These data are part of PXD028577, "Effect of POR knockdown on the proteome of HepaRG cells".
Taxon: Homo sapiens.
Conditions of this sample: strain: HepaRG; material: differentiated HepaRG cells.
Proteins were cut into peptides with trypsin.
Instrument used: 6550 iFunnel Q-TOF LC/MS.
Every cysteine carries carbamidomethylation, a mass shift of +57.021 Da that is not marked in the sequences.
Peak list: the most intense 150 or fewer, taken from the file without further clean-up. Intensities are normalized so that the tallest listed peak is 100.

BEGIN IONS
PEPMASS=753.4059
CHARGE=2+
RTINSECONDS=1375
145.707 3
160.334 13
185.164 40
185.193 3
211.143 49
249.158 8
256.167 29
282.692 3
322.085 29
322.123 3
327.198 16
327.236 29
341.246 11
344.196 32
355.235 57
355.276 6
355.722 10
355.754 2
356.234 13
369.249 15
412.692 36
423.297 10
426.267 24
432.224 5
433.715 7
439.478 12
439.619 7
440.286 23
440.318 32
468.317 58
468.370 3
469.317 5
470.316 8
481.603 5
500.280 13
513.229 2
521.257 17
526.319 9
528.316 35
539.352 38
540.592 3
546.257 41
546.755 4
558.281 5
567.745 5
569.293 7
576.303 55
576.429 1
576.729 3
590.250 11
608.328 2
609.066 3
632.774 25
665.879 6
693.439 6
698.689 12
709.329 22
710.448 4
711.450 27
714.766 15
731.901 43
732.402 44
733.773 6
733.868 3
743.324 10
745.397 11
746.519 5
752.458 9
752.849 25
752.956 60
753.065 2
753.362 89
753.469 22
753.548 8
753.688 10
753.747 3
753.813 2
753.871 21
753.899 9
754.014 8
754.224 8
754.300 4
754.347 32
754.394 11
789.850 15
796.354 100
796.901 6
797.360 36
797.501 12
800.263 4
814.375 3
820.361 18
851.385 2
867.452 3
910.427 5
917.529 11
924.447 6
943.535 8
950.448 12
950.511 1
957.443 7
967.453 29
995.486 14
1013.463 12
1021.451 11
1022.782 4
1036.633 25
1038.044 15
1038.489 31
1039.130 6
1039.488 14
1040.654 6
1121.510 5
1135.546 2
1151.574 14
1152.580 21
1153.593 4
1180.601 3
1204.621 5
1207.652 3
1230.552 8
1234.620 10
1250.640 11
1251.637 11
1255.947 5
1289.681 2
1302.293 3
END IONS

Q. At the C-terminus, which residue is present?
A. R, that is, arginine.

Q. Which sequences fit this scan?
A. GVVVLAK(+43.01)SYNEQR (prob. 0.90)

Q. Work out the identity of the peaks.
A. 256.167 = b3, 327.236 = a4, 355.235 = b4, 432.224 = y3, 440.318 = a5, 468.317 = b5, 469.317 = b5 M+1, 539.352 = b6, 546.257 = y4, 576.303 = y9++, 693.439 = b7-NH3, 709.329 = y5, 710.448 = b7, 796.354 = y6, 797.360 = y6 M+1, 797.501 = b8, 943.535 = b9-NH3, 950.448 = y7-NH3, 967.453 = y7, 1021.451 = y8-NH3, 1038.489 = y8, 1039.488 = y8 M+1, 1151.574 = y9, 1250.640 = y10, 1251.637 = y10 M+1